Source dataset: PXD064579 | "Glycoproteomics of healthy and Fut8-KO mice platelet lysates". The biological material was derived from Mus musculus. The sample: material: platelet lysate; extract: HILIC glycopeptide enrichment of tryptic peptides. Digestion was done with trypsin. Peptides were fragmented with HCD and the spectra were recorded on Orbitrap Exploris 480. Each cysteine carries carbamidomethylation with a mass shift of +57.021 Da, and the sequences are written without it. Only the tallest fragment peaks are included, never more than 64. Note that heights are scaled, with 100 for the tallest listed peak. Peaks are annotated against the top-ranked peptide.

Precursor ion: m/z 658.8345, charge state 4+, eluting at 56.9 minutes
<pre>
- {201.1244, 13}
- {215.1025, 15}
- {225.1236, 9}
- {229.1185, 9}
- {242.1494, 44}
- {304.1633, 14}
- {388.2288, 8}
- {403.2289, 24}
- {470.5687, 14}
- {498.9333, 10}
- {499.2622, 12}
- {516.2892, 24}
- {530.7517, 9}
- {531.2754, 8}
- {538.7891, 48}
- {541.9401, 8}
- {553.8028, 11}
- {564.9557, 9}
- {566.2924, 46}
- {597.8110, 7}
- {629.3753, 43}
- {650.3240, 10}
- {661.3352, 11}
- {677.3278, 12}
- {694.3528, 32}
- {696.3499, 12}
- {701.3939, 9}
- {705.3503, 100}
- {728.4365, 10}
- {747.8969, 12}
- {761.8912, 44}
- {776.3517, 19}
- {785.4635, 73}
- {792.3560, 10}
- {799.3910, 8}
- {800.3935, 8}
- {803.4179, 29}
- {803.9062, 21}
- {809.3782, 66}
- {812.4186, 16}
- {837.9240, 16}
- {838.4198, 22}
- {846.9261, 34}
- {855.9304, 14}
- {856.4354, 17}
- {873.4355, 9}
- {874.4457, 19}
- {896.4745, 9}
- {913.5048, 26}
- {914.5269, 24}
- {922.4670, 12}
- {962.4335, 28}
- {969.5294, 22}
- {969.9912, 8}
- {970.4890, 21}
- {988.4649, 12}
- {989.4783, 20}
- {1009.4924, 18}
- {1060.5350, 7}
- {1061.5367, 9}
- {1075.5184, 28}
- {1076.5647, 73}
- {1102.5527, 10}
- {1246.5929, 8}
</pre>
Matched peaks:
304.1633 → y2 +ER
403.2289 → y3 +V
566.2924 → y4 +Y
694.3528 → y5 +Q
809.3782 → y6 +D
922.4670 → y7 +L
1009.4924 → y8 +S
969.5294 → b8
553.8028 → b9²⁺ +H
705.3503 → b12²⁺ +STD
470.5687 → b12³⁺
761.8912 → b13²⁺ +I
812.4186 → b14²⁺ +T
541.9401 → b14³⁺
855.9304 → b15²⁺ +S
969.9912 → b17²⁺ +LD
677.3278 → y5-NH3
792.3560 → y6-NH3
696.3499 → b12-H2O²⁺
803.4179 → b14-H2O²⁺
803.9062 → b14-NH3²⁺
846.9261 → b15-H2O²⁺
201.1244 → internal SL
229.1185 → internal DI
856.4354 → b15²⁺ 13C
Peptide matches: {"LLRFQSSHHSTDITSLDQYVER": "99%"}
Precursor error: +1.8 ppm
Share of listed intensity explained: 45%
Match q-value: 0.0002
Source protein: Endoplasmin (Hsp90b1, P08113)
Neutral mass: 2631.309 Da
Likely also present: VAKGDVNDNFQGVLQNVR/3 at m/z 658.34, with y3 388.2288, y4 516.2892, y5 629.3753, y6 728.4365, y7 785.4635, b8 799.3910